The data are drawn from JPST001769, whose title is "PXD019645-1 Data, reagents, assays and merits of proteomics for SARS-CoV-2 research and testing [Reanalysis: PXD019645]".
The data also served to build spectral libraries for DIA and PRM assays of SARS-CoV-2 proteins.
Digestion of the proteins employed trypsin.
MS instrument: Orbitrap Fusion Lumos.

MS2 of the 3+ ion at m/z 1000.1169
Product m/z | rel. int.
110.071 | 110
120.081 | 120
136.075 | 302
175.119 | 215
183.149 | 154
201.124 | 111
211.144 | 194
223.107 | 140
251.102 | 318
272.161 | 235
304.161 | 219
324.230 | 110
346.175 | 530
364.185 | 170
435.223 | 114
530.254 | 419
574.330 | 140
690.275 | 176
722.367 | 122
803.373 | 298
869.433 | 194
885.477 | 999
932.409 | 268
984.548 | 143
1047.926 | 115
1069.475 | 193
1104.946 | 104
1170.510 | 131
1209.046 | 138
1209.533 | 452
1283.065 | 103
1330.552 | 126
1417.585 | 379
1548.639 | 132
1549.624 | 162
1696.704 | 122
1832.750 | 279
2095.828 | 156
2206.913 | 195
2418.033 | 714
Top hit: YSIAFPLLC(cam)THFMSC(cam)THELC(cam)PEER
Assignment confidence: 99%
Mods: carbamidomethylation on C9, carbamidomethylation on C15 and carbamidomethylation on C20
Molecular formula: C131H196N34O39S4
Monoisotopic mass: 2997.3282 Da
Matched intensity: 63%
Bond coverage: 17 of 23
Precursor neutral mass: 2997.329 Da
What each peak is: 175.119 (y1); 304.161 (y2); 530.254 (y4); 690.275 (y5); 803.373 (y6); 932.409 (y7); 1069.475 (y8); 1170.510 (y9); 1330.552 (y10); 1417.585 (y11); 1548.639 (y12); 1832.750 (y14); 2206.913 (y17); 1209.046 (y19^2+); 251.102 (b2); 364.185 (b3); 435.223 (b4); 346.175 (b3-H2O); 223.107 (a2); 183.149 (internal-PL-CO); 201.124 (internal-SI); 211.144 (internal-PL); 272.161 (internal-SIA); 324.230 (internal-PLL); 722.367 (internal-PLLC(cam)TH); 110.071 (Imm-H); 120.081 (Imm-F); 136.075 (Imm-Y)